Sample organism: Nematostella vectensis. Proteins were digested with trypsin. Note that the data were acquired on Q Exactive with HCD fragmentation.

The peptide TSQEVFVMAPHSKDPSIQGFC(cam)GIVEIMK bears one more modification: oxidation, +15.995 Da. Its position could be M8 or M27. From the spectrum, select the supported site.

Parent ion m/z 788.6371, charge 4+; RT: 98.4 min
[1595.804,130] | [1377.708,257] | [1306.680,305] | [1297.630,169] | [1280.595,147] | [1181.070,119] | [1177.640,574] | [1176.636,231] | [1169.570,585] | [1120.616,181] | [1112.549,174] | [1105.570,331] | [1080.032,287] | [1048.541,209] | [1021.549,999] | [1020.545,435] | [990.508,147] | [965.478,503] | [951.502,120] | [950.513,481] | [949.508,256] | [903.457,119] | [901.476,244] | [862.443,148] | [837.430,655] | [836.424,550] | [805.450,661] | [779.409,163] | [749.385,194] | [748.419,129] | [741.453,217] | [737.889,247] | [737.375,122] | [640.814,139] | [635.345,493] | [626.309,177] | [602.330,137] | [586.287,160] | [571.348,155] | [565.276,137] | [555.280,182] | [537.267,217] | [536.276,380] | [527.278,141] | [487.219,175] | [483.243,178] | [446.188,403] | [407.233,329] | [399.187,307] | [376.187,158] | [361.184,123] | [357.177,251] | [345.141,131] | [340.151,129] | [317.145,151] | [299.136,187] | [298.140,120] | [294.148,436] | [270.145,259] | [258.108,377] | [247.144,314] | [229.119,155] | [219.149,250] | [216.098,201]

The site is M27, that is, TSQEVFVMAPHSKDPSIQGFC(cam)GIVEIM(ox)K. Ion(s) y7 at 805.450, y8 at 965.478 and y10 at 1169.570: match for M27, no match for M8.

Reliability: firm
Peak assignments: y2 294.15 | b3-H2O 299.14 | b3 317.15 | internal SQE 345.14 | internal QEV 357.18 | internal EVF 376.19 | y3 407.23 | b4 446.19 | y8++ 483.24 | y4 536.28 | internal PHSKD 565.28 | y5-CH4SO 571.35 | y5 635.35 | y11-NH3++ 640.81 | y7-CH4SO 741.45 | y6 748.42 | y13++ 749.39 | y7 805.45 | y8-CH4SO 901.48 | y8 965.48 | y19++ 1080.03 | y10-CH4SO 1105.57 | y9 1112.55 | y10 1169.57 | y21++ 1181.07 | y11-NH3 1280.60 | y11 1297.63